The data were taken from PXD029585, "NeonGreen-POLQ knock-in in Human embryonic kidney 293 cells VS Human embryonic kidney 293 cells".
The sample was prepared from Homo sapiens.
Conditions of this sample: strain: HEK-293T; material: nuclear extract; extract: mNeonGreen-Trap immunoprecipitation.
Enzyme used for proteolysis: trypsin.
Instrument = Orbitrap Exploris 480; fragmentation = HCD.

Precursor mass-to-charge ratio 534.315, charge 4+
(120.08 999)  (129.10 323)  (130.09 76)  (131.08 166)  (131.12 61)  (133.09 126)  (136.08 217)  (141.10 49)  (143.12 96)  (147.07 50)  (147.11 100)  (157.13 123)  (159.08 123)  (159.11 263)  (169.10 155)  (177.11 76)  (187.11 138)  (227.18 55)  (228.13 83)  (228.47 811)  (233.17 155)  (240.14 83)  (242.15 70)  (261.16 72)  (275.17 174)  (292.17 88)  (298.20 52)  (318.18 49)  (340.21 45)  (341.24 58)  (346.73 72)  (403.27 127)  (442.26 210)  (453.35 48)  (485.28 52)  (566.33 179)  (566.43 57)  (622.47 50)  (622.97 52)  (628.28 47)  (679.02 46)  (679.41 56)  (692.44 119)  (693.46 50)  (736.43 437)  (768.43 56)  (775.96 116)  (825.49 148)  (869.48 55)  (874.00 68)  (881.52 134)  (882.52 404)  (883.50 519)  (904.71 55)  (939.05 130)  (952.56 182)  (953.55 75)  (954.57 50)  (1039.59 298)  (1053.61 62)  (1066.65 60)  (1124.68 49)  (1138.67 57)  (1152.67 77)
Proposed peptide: VSALNVLRDLGIFGLYKGAK - 99%
Formula: C99H164N26O26
Calculated mass: 2133.2310 Da
Matched intensity: 64%
Bonds covered: 14 of 19
Taxon: Homo sapiens
Order not fixed by the main ion series: V1-S2, L7-L10, G18-A19
Identified fragments:
(120.08 999) [immonium F]  (129.10 323) [y1-18]  (130.09 76) [y1-17]  (131.08 166) [SA-28 internal]  (131.12 61) [?]  (133.09 126) [?]  (136.08 217) [immonium Y]  (141.10 49) [?]  (143.12 96) [?]  (147.07 50) [?]  (147.11 100) [y1]  (157.13 123) [?]  (159.08 123) [SA internal]  (159.11 263) [a2]  (169.10 155) [b2-18]  (177.11 76) [?]  (187.11 138) [b2]  (227.18 55) [?]  (228.13 83) [LN internal]  (228.47 811) [?]  (233.17 155) [IF-28 internal]  (240.14 83) [b3-18]  (242.15 70) [?]  (261.16 72) [IF internal]  (275.17 174) [y3]  (292.17 88) [YK internal]  (298.20 52) [?]  (318.18 49) [GIF internal]  (340.21 45) [y6^2+]  (341.24 58) [?]  (346.73 72) [?]  (403.27 127) [y4]  (442.26 210) [y8^2+]  (453.35 48) [?]  (485.28 52) [?]  (566.33 179) [y5]  (566.43 57) [?]  (622.47 50) [?]  (622.97 52) [?]  (628.28 47) [?]  (679.02 46) [?]  (679.41 56) [y6]  (692.44 119) [?]  (693.46 50) [?]  (736.43 437) [y7]  (768.43 56) [?]  (775.96 116) [y14^2+]  (825.49 148) [y15^2+]  (869.48 55) [?]  (874.00 68) [y16-17^2+]  (881.52 134) [?]  (882.52 404) [y16^2+]  (883.50 519) [y8]  (904.71 55) [?]  (939.05 130) [y17^2+]  (952.56 182) [?]  (953.55 75) [?]  (954.57 50) [?]  (1039.59 298) [?]  (1053.61 62) [y10]  (1066.65 60) [?]  (1124.68 49) [?]  (1138.67 57) [b11]  (1152.67 77) [?]